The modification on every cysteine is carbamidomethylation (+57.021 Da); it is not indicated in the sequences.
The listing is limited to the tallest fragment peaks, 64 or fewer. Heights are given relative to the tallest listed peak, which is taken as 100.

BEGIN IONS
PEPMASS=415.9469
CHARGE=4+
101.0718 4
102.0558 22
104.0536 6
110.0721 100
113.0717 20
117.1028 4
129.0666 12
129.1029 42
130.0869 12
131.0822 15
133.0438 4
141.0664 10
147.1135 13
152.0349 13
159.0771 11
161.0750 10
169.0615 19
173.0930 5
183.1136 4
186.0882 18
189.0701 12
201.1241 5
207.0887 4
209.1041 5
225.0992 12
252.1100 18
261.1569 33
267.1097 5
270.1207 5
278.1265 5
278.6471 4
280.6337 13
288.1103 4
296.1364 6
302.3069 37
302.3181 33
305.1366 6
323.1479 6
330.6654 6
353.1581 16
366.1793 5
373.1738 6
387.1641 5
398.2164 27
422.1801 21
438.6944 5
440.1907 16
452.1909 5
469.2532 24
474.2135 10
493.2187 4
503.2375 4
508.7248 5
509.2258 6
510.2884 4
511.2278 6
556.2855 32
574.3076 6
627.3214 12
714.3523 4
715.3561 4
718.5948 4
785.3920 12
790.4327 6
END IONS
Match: GQHEVHGMASASAHNK
Match confidence: very high
Other possibilities: nothing close
PTMs: none | Formula: C67H105N25O23S | Mass error: +3.0 ppm | Bonds covered: 12 of 15 | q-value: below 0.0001 | Protein's organism: Bos taurus | Precursor neutral mass: 1659.758 Da | Stretches of unproven order: G1-Q2, V5-G7
Identified fragments:
imm. Q	101.0718
imm. E	102.0558
imm. M	104.0536
imm. H	110.0721
y1-H2O+	129.1029
y1-NH3+	130.0869
y2++	131.0822
int(AS-H2O)	141.0664
y1+	147.1135
int(AS)	159.0771
int(GM-CO)	161.0750
b2-NH3+	169.0615
b2+	186.0882
int(GM)	189.0701
int(AH)	209.1041
int(HN)	252.1100
y2+	261.1569
int(HE)	267.1097
int(SAH-H2O)	278.1265
y5++	278.6471
int(SAH)	296.1364
b3-H2O+	305.1366
b3+	323.1479
int(HEV)	366.1793
b7++	373.1738
y3+	398.2164
b8++	438.6944
b4+	452.1909
y4+	469.2532
b9++	474.2135
int(HEVH)	503.2375
b10-H2O++	508.7248
b10-H2O++ M+1	509.2258
y5+	556.2855
y6+	627.3214
y7+	714.3523
y8+	785.3920

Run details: Source species: Bos taurus. Sample conditions: material: in vitro matured oocytes (pool of 200). Enzymatic digestion was performed using trypsin. Spectra from Q Exactive.